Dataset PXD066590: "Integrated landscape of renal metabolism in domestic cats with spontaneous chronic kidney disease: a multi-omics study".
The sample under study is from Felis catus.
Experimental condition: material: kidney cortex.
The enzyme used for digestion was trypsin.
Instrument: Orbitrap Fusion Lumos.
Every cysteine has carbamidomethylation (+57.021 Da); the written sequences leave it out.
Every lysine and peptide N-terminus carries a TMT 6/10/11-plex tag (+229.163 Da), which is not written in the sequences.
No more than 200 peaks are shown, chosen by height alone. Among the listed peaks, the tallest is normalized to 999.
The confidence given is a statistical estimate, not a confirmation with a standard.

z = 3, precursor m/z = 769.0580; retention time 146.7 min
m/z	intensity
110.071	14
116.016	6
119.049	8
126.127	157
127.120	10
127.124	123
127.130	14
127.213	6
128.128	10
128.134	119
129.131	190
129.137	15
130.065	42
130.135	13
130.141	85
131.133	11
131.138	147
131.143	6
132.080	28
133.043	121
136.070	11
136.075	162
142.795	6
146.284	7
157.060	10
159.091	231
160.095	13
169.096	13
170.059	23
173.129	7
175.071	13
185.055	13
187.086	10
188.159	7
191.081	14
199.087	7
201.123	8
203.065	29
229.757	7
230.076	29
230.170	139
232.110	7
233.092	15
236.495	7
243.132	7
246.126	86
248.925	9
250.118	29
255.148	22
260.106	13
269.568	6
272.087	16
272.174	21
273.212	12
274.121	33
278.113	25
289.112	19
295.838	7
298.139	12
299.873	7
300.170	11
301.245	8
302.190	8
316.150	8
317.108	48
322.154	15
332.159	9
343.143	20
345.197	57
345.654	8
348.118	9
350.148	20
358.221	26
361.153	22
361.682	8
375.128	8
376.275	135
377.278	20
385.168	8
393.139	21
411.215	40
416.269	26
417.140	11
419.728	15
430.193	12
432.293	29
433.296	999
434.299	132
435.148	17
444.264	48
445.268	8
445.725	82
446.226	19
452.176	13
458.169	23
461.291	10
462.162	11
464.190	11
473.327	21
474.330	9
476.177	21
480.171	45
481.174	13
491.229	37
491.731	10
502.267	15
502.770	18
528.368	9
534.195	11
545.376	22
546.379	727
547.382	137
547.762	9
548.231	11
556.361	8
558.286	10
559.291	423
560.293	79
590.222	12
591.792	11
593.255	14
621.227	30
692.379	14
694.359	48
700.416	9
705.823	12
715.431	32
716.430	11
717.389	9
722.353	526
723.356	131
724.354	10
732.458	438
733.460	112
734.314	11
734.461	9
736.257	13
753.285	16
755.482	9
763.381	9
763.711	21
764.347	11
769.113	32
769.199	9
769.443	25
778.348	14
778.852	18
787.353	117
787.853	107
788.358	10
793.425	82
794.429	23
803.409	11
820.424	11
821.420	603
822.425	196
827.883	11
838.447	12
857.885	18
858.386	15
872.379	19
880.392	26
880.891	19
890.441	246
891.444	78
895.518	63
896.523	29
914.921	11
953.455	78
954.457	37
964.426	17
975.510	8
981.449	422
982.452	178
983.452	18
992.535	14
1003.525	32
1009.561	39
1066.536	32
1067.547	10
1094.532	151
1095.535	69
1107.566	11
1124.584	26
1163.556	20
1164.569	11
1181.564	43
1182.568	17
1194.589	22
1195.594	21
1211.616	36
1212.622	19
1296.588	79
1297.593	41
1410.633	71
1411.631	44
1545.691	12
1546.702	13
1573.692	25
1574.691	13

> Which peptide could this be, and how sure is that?
DVDYVCISDNYWLGK
Reliability: 0.99
Runners-up: nothing close

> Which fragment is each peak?
376.275: y1+, 433.296: y2+, 546.379: y3+, 732.458: y4+, 895.518: y5+, 1009.561: y6+, 1124.584: y7+, 1211.616: y8+, 345.197: b1+, 444.264: b2+, 559.291: b3+, 722.353: b4+, 821.420: b5+, 981.449: b6+, 1094.532: b7+, 1181.564: b8+, 1296.588: b9+, 1410.633: b10+, 1573.692: b11+, 528.368: y3-H2O+, 715.431: y4-NH3+, 358.221: y4-NH3++, 992.535: y6-NH3+, 1107.566: y7-NH3+, 1194.589: y8-NH3+, 803.409: b5-H2O+, 1163.556: b8-H2O+, 416.269: a2+, 694.359: a4+, 793.425: a5+, 953.455: a6+, 1066.536: a7+, 1545.691: a11+, 763.381: precursor-NH3+++, 173.129: int IS-CO, 175.071: int SD-CO, 185.055: int SD-H2O, 201.123: int IS, 203.065: int SD, 230.076: int DN, 232.110: int VC-CO, 246.126: int CI-CO, 250.118: int NY-CO, 260.106: int VC, 272.174: int WL-CO, 274.121: int CI, 278.113: int NY, 298.139: int ISD-H2O, 300.170: int WL, 316.150: int ISD, 317.108: int SDN, 322.154: int YW-CO, 343.143: int CIS-H2O, 350.148: int YW, 361.153: int CIS, 393.139: int DNY, 430.193: int ISDN, 464.190: int NYW, 476.177: int CISD, 480.171: int SDNY, 133.043: imm C(cam), 136.075: imm Y, 159.091: imm W, 230.170: tag ion, 126.127: reporter, 127.120: reporter, 127.124: reporter, 127.130: reporter, 128.128: reporter, 128.134: reporter, 129.131: reporter, 129.137: reporter, 130.135: reporter, 130.141: reporter, 131.133: reporter, 131.138: reporter, 131.143: reporter, 160.095: imm W M+1, 377.278: y1+ M+1, 434.299: y2+ M+1, 445.268: b2+ M+1, 481.174: int SDNY M+1, 547.382: y3+ M+1, 560.293: b3+ M+1, 716.430: y4-NH3+ M+1, 723.356: b4+ M+1, 724.354: b4+ M+2, 733.460: y4+ M+1, 734.461: y4+ M+2, 763.711: precursor-NH3+++ M+1, 794.429: a5+ M+1, 822.425: b5+ M+1, 896.523: y5+ M+1, 954.457: a6+ M+1, 982.452: b6+ M+1, 983.452: b6+ M+2, 1067.547: a7+ M+1, 1095.535: b7+ M+1, 1164.569: b8-H2O+ M+1, 1182.568: b8+ M+1, 1195.594: y8-NH3+ M+1, 1212.622: y8+ M+1, 1297.593: b9+ M+1, 1411.631: b10+ M+1, 1546.702: a11+ M+1, 1574.691: b11+ M+1

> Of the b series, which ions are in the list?
b1, b2, b3, b4, b5, b6, b7, b8, b9, b10 and b11.

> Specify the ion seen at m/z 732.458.
The ion observed at m/z 732.458 is y4+. It represents the last 4 residues (WLGK), charge 1+.

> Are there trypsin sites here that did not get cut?
Missed sites: 0.